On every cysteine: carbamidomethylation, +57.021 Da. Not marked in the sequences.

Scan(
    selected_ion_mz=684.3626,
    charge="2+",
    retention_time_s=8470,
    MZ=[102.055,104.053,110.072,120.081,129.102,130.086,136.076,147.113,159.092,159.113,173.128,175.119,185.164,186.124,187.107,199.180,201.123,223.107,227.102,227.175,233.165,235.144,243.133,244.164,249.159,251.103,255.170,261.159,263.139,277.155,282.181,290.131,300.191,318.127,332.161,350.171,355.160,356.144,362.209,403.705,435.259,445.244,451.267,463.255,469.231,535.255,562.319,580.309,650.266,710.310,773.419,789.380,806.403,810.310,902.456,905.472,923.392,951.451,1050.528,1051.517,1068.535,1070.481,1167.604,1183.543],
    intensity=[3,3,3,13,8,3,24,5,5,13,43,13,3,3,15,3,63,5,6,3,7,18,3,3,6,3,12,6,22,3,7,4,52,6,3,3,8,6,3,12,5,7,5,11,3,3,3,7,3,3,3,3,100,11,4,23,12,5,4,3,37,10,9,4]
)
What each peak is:
102.055  immonium E
136.076  immonium Y
173.128  a2
175.119  y1
201.123  b2
227.102  int(PE)
235.144  int(VY-CO)
243.133  int(EI)
249.159  int(IY-CO)
263.139  int(VY)
277.155  int(IY)
282.181  b3-H2O
300.191  b3
356.144  int(PEE)
362.209  int(VYV)
403.705  y6^2
435.259  a4
445.244  b4-H2O
451.267  y3
463.255  b4
469.231  int(PEEI)
562.319  b5
580.309  y4
789.380  y6-NH3
806.403  y6
905.472  y7
1050.528  y8-H2O
1051.517  y8-NH3
1068.535  y8
1167.604  y9
Possible peptides:
1) SLVYVPEEIYR [confident]
Mods: none
Monoisotopic mass: 1366.7133 Da
Mass error: -1.9 ppm
Taxon: Homo sapiens
Order taken from the database: S1-L2, P6-E7, I9-Y10

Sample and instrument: The sample under study is from Homo sapiens. Fragmentation = HCD.